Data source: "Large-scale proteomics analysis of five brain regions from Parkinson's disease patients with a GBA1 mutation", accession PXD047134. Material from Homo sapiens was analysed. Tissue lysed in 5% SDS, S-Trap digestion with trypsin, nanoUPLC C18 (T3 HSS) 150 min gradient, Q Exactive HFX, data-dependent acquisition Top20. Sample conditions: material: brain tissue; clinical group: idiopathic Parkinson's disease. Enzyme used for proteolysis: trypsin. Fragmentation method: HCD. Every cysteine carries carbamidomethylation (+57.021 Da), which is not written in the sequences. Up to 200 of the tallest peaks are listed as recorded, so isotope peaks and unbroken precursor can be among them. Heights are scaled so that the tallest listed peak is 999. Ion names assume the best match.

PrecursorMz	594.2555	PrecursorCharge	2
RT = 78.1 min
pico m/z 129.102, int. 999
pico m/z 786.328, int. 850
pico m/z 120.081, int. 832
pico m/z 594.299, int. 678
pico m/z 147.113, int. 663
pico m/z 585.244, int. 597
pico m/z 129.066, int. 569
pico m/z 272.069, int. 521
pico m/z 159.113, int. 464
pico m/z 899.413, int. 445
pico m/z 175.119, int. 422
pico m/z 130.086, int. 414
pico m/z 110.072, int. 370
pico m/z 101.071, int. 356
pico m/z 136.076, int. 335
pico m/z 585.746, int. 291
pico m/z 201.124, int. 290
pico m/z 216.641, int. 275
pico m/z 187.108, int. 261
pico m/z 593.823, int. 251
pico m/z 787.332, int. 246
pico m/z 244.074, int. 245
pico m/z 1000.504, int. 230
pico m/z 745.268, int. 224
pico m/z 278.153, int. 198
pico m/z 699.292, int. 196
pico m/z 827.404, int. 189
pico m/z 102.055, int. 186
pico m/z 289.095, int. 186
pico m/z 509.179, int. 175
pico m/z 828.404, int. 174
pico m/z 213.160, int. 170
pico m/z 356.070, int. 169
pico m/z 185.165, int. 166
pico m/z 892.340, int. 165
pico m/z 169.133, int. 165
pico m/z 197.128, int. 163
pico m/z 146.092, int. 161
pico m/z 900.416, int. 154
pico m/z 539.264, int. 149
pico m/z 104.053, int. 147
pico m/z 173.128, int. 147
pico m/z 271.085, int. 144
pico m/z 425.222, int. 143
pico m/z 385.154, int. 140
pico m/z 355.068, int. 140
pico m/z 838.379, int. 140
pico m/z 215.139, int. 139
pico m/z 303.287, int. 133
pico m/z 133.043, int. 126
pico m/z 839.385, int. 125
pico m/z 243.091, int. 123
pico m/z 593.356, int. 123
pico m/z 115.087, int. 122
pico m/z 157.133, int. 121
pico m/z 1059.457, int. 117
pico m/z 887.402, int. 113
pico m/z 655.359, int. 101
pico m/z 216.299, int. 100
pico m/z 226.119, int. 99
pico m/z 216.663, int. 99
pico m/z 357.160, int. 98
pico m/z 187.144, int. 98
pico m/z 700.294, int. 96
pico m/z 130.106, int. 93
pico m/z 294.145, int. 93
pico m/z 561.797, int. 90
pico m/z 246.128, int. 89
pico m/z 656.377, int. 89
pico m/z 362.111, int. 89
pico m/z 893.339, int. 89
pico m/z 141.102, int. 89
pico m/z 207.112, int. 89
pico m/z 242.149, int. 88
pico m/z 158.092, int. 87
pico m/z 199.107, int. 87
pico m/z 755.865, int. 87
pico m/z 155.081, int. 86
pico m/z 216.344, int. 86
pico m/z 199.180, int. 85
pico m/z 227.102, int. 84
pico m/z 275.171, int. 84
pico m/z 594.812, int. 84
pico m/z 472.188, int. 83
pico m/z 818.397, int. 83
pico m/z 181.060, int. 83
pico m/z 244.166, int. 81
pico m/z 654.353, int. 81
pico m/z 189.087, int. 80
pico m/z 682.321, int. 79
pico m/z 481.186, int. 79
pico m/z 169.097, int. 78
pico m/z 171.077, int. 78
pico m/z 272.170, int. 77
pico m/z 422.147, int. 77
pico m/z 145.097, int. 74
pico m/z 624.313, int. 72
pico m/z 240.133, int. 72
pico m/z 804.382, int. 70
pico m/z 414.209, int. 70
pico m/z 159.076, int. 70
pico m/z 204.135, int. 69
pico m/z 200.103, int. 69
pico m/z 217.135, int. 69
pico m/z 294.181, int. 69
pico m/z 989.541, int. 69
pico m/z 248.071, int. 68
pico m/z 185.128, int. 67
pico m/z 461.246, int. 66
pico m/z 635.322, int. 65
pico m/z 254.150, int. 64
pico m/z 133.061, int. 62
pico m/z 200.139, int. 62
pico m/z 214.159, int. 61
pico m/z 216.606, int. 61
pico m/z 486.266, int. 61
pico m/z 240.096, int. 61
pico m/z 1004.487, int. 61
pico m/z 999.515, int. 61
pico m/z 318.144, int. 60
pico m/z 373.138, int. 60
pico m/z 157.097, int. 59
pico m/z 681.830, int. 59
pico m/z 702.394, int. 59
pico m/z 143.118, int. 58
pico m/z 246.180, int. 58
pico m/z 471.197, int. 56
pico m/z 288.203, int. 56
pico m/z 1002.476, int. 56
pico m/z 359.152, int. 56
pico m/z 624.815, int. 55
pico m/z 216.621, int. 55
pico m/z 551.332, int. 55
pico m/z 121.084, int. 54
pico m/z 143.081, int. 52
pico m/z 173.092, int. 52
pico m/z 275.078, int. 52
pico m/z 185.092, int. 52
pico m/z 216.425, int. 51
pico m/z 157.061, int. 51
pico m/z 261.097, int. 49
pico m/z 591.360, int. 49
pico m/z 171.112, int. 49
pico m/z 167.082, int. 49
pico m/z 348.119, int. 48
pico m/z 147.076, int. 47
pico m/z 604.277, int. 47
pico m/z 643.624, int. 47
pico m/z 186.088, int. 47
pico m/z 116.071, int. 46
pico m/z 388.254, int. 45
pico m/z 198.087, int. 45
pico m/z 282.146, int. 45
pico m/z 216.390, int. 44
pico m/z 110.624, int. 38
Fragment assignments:
147.113: y1
278.153: y2
425.222: y3
539.264: y4
699.292: y5
786.328: y6
899.413: y7
289.095: b2
129.102: y1-H2O
130.086: y1-NH3
271.085: b2-H2O
272.069: b2-NH3
385.154: b3-NH3
471.197: b4-H2O
472.188: b4-NH3
745.268: b6-H2O
892.340: b7-H2O
101.071: a1
261.097: a2
585.244: p-H2O++
362.111: SCN internal
422.147: CNF internal
509.179: SCNF internal
104.053: M immonium
120.081: F immonium
133.043: C(cam) immonium
121.084: F immonium isotope
130.106: y1-H2O isotope
585.746: p-H2O++ isotope
700.294: y5 isotope
787.332: y6 isotope
893.339: b7-H2O isotope
900.416: y7 isotope
Matches:
1. QCISCNFMK, secure, 99%
Modified residues: only the fixed ones; Share of listed intensity explained: 40%; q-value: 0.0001; Protein: Inactive dipeptidyl peptidase 10 (DPP10, Q8N608); Residues: 464-472; Precursor neutral mass: 1186.496 Da; Order not fixed by the main ion series: Q1-C2